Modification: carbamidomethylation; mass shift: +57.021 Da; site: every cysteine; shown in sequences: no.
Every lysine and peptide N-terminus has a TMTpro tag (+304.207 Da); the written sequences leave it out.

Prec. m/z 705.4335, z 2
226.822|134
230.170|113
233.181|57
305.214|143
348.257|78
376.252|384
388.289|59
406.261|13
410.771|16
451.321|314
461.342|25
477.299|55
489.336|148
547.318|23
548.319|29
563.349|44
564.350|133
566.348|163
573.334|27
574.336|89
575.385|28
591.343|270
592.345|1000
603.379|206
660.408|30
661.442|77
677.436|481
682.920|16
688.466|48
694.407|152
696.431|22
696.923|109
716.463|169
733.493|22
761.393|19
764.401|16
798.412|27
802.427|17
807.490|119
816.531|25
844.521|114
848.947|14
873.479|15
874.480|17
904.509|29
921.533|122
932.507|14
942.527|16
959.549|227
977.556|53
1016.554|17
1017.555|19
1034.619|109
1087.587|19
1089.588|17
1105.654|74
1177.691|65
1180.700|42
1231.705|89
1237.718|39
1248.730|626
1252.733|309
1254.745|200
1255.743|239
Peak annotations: 305.214 whole tag, 348.257 a(1), 376.252 b(1), 451.321 y(1), 461.342 a(2), 489.336 b(2), 566.348 y(2), 575.385 a(3), 603.379 b(3), 688.466 a(4), 694.407 y(3), 696.431 p-H2O(2+), 696.923 p-NH3(2+), 716.463 b(4), 807.490 y(4), 816.531 a(5), 844.521 b(5), 904.509 y(5)-NH3, 921.533 y(5), 942.527 b(6)-NH3, 959.549 b(6), 1034.619 y(6)
Assignment: ALNLQDK
Conf.: 99%
PTMs: only the fixed ones
Elemental formula: C50[13C]14H110N12[15N]4O18
Monoisotopic mass: 1408.8535 Da
Bond coverage: 6 of 6
Residues whose order the peaks leave open: none

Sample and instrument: The protein sample was treated with trypsin for digestion. Instrument = Orbitrap Fusion Lumos.